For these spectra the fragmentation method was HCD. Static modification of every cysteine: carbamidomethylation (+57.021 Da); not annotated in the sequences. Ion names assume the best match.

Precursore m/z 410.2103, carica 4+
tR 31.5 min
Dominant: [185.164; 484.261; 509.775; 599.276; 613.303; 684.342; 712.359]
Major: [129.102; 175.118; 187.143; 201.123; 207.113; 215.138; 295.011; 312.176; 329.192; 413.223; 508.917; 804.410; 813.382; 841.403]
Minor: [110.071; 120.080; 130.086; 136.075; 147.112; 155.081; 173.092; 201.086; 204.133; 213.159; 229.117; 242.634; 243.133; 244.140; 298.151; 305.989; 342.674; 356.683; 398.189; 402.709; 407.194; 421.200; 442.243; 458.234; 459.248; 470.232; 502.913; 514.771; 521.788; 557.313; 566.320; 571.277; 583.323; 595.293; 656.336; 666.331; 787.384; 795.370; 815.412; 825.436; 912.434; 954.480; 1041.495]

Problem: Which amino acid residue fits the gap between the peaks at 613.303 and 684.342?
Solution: For a gap of 71.039, the match is alanine (A), with residue mass 71.037.

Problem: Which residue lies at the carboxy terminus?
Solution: Arginine, i.e. R.

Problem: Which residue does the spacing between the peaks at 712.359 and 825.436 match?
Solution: The step is 113.077; leucine or isoleucine (L/I) has residue mass 113.084 and matches it.

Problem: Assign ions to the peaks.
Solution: y1 at 175.118; y2 at 312.176; y3 at 413.223; y3++ at 207.113; y4 at 484.261; y4++ at 242.634; y5 at 613.303; y6 at 684.342; y6++ at 342.674; y7 at 813.382; y7++ at 407.194; y13+++ at 508.917; b2 at 201.123; b5 at 583.323; b6 at 712.359; b6++ at 356.683; b7 at 825.436; b8 at 954.480; y5-H2O at 595.293; y5-H2O++ at 298.151; y6-H2O at 666.331; y7-H2O at 795.370; y7-H2O++ at 398.189; internal-AT-H2O at 155.081; internal-AT at 173.092; internal-EA at 201.086; internal-EL-CO at 215.138; internal-EL at 243.133; internal-SR at 244.140; internal-SRPE at 470.232; imm H at 110.071

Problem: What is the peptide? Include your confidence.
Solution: {"ISRPEELEAEATHR": "firm"}

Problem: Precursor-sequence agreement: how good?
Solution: Since the calculated m/z is 410.2115, the error works out to -2.9 ppm.